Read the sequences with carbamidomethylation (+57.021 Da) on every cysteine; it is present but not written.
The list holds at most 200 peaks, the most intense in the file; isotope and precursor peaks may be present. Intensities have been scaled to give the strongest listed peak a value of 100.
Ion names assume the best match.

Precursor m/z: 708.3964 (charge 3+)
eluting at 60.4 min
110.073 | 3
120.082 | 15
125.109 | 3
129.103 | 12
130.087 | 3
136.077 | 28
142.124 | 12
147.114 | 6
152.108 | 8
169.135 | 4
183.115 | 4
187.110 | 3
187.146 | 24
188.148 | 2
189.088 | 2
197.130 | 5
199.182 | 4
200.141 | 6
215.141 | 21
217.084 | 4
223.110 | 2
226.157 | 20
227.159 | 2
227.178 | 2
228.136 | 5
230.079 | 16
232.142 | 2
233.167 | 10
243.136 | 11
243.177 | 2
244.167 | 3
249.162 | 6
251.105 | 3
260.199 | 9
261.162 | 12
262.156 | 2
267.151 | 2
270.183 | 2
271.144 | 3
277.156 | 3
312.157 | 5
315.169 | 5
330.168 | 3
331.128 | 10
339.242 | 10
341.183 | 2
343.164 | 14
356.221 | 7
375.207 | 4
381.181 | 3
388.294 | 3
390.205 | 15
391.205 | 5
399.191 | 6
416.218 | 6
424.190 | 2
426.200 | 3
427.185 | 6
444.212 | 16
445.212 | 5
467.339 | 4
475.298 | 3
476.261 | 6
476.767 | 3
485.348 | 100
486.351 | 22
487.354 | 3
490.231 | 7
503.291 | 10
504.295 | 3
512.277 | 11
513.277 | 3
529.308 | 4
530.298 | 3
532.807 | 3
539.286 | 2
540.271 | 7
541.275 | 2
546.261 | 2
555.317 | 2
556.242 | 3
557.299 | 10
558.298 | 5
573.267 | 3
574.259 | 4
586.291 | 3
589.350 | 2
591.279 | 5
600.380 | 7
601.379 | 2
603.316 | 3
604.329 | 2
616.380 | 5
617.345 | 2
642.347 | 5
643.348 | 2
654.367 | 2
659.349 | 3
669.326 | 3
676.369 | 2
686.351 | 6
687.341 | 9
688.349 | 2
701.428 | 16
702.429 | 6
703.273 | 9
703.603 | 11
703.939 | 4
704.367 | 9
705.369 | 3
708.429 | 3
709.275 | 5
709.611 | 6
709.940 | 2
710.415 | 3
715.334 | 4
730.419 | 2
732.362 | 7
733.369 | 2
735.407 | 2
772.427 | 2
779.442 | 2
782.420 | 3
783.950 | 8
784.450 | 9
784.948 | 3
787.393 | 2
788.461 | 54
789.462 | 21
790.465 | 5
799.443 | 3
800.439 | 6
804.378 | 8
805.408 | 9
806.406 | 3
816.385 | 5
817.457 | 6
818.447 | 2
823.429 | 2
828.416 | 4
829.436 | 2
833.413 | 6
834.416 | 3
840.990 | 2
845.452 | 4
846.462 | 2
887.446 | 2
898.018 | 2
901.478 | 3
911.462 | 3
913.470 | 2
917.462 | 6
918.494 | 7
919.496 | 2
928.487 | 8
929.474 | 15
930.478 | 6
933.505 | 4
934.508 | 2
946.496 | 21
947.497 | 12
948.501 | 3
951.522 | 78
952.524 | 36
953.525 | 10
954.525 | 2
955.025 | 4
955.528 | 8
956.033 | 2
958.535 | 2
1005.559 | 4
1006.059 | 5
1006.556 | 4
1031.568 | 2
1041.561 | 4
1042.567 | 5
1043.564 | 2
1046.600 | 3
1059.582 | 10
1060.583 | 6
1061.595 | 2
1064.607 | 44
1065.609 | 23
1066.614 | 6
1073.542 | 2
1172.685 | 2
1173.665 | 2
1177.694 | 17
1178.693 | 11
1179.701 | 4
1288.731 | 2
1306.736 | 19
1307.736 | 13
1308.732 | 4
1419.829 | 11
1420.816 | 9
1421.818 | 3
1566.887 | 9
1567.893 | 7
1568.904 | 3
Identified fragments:
| m/z | ion |
|---|---|
| 147.114 | y1 +K |
| 260.199 | y2 +L |
| 388.294 | y3 +K |
| 485.348 | y4 +P |
| 243.177 | y4++ |
| 600.380 | y5 +D |
| 701.428 | y6 +T |
| 788.461 | y7 +S |
| 951.522 | y8 +Y |
| 476.261 | y8++ |
| 1064.607 | y9 +L |
| 532.807 | y9++ |
| 1177.694 | y10 +I |
| 589.350 | y10++ |
| 1306.736 | y11 +E |
| 1419.829 | y12 +L |
| 710.415 | y12++ |
| 1566.887 | y13 +F |
| 783.950 | y13++ |
| 955.025 | y16++ +DNI |
| 1005.559 | y17++ +T |
| 215.141 | b2 +LT |
| 330.168 | b3 +D |
| 444.212 | b4 +N |
| 557.299 | b5 +I |
| 704.367 | b6 +F |
| 817.457 | b7 +L |
| 946.496 | b8 +E |
| 1059.582 | b9 +I |
| 129.103 | y1-H2O |
| 130.087 | y1-NH3 |
| 467.339 | y4-H2O |
| 933.505 | y8-H2O |
| 1046.600 | y9-H2O |
| 1288.731 | y11-H2O |
| 197.130 | b2-H2O |
| 312.157 | b3-H2O |
| 426.200 | b4-H2O |
| 427.185 | b4-NH3 |
| 539.286 | b5-H2O |
| 540.271 | b5-NH3 |
| 686.351 | b6-H2O |
| 687.341 | b6-NH3 |
| 799.443 | b7-H2O |
| 928.487 | b8-H2O |
| 929.474 | b8-NH3 |
| 1041.561 | b9-H2O |
| 187.146 | a2 |
| 416.218 | a4 |
| 676.369 | a6 |
| 789.462 | a7 |
| 189.088 | ST internal |
| 199.182 | IL-CO internal |
| 200.141 | NI-CO internal |
| 217.084 | TD internal |
| 223.110 | YS-CO internal |
| 226.157 | PK internal |
| 227.178 | IL internal |
| 228.136 | NI internal |
| 230.079 | DN internal |
| 233.167 | IF-CO internal |
| 243.136 | LE internal |
| 249.162 | LY-CO internal |
| 251.105 | YS internal |
| 261.162 | IF internal |
| 277.156 | LY internal |
| 331.128 | TDN internal |
| 339.242 | PKL internal |
| 341.183 | DPK internal |
| 343.164 | DNI internal |
| 356.221 | LEI internal |
| 375.207 | NIF internal |
| 390.205 | FLE internal |
| 490.231 | DNIF internal |
| 503.291 | IFLE internal |
| 120.082 | Imm-F |
| 136.077 | Imm-Y |
| 188.148 | a2 isotope |
| 227.159 | PK internal isotope |
| 391.205 | FLE internal isotope |
| 445.212 | b4 isotope |
| 476.767 | y8++ isotope |
| 486.351 | y4 isotope |
| 487.354 | y4 2nd isotope |
| 504.295 | IFLE internal isotope |
| 541.275 | b5-NH3 isotope |
| 558.298 | b5 isotope |
| 601.379 | y5 isotope |
| 688.349 | b6-NH3 isotope |
| 702.429 | y6 isotope |
| 705.369 | b6 isotope |
| 784.450 | y13++ isotope |
| 784.948 | y13++ 2nd isotope |
| 790.465 | a7 isotope |
| 930.478 | b8-NH3 isotope |
| 934.508 | y8-H2O isotope |
| 947.497 | b8 isotope |
| 948.501 | b8 2nd isotope |
| 952.524 | y8 isotope |
| 953.525 | y8 2nd isotope |
| 954.525 | y8 3rd isotope |
| 955.528 | y16++ isotope |
| 956.033 | y16++ 2nd isotope |
| 1006.059 | y17++ isotope |
| 1006.556 | y17++ 2nd isotope |
| 1042.567 | b9-H2O isotope |
| 1043.564 | b9-H2O 2nd isotope |
| 1060.583 | b9 isotope |
| 1061.595 | b9 2nd isotope |
| 1065.609 | y9 isotope |
| 1066.614 | y9 2nd isotope |
| 1178.693 | y10 isotope |
| 1179.701 | y10 2nd isotope |
| 1307.736 | y11 isotope |
| 1308.732 | y11 2nd isotope |
| 1567.893 | y13 isotope |
| 1568.904 | y13 2nd isotope |
Best candidate: LTDNIFLEILYSTDPKLK - 0.99
Modifications: none
Formula: C99H159N21O30
Precursor mass error: +5.3 ppm
Explained intensity: 79%
Protein match: Deoxynucleoside triphosphate triphosphohydrolase SAMHD1 (SAMHD1, Q9Y3Z3)
Position in protein: 422-439
Protein's organism: Homo sapiens
Neutral mass: 2122.167 Da
Residues whose order the peaks leave open: none

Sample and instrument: The sample derives from Homo sapiens. Peptides were generated by digestion with trypsin. Precursor fragmentation: HCD.